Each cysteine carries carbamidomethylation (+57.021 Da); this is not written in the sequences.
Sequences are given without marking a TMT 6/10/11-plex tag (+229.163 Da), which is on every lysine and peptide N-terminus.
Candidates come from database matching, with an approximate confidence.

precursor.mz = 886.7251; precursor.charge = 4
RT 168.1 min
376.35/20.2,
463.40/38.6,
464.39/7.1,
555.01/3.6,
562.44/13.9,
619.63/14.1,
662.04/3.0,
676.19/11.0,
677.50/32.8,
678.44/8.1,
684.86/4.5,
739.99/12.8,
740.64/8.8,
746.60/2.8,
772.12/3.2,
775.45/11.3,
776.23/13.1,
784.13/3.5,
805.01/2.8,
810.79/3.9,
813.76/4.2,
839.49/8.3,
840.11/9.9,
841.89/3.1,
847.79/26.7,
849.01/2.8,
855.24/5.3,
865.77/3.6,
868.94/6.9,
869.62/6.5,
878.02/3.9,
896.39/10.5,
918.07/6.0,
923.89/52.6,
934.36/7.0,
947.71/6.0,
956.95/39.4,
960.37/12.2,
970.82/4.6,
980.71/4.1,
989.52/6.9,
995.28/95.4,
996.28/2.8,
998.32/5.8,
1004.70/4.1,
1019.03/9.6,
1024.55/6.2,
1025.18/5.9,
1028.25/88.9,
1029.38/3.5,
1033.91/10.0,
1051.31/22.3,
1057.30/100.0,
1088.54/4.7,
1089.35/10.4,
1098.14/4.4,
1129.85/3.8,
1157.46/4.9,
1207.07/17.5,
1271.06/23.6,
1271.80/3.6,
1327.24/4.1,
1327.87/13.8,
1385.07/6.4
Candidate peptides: {"LHEEEIQELQAQIQEQHVQIDVDVSK": "99%"}
Theoretical neutral mass: 3542.8622 Da | Precursor error: +2.6 ppm | Share of listed intensity explained: 75% | Cleavages seen: 16 of 25 | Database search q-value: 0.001 | Measured neutral mass: 3542.871 Da | Stretches of unproven order: L1-I6, Q12-I13, E15-V18
What each peak is:
b25^3	1057.30
b23^3	995.28
b24^3	1028.25
b21^3	923.89
b22^3	956.95
y2	463.40
y4	677.50
b19^3	847.79
b19^2	1271.06
y1	376.35
b18^2	1207.07
b8^2	619.63
y3	562.44
b10^2	739.99
b14^2	960.37
b11^2	775.45
b9^2	676.19
b13^2	896.39
y16^2	1033.91
b12^2 or a5	839.49
y4 isotope	678.44
y2 isotope	464.39
y15^2	998.32
b20^2	1327.24
y7	1004.70
b6	980.71
b7^2	555.01

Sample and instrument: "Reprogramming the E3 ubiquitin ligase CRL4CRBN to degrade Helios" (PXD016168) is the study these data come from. Sample source (organism): Homo sapiens. Sample conditions: run type: fraction series; strain: Jurkat; material: cells; health: T-cell acute lymphoblastic leukemia cell line; time: 4 hours; tmt channels: vehicle (DMSO) x3, ALV1 1 µM, ALV2 1 µM; fraction: 21. Digest: trypsin. For these measurements the instrument was Orbitrap Fusion Lumos and fragmentation was done by CID. The fragment scans are low resolution (about ±0.5 m/z).